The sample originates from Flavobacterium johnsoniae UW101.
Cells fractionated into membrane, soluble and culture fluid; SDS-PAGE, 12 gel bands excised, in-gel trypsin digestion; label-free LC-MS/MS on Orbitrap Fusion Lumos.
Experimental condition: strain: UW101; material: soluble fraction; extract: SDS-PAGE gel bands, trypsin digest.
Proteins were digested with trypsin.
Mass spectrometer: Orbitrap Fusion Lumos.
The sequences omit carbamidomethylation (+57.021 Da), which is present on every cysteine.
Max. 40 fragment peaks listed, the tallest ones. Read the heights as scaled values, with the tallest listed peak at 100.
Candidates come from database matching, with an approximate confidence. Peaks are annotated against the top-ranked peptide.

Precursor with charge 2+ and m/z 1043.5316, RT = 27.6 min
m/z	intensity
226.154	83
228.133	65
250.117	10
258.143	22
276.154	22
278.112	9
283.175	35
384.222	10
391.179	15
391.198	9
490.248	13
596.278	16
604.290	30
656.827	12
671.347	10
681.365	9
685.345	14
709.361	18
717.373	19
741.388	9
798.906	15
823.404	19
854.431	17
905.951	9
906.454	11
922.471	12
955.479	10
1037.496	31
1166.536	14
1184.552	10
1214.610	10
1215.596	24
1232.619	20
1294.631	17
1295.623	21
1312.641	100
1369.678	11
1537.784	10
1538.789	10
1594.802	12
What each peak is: 226.154 int(PK), 228.133 b2, 250.117 int(NY-CO), 258.143 y2-H2O, 276.154 y2, 278.112 int(NY), 283.175 int(GPK), 384.222 int(TGPK), 391.179 y3, 391.198 b3, 490.248 y4, 596.278 int(PPYTH), 604.290 y5, 656.827 y11++, 685.345 b12++, 709.361 int(PPYTHL), 717.373 y6, 798.906 b14++, 854.431 y7, 905.951 b16++, 906.454 b16++ 13C, 955.479 y8, 1214.610 b11-H2O, 1215.596 y10, 1232.619 b11, 1294.631 y11-H2O, 1295.623 y11-NH3, 1312.641 y11, 1369.678 b12, 1537.784 y13, 1538.789 y13 13C, 1594.802 y14
Assignment: INYTGPKPPYTHLNVDEK
Probability: 0.99
Not ruled out: none in contention
PTMs: none
Error: -2.1 ppm
Share of listed intensity explained: 86%
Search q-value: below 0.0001
From protein: Nickel-dependent hydrogenase, large subunit (Fjoh_3907, A5FD05)
Residues: 353-370
Protein's organism: Flavobacterium johnsoniae
Order not shown by the fragments: I1-N2, P6-K7, P9-Y10, E17-K18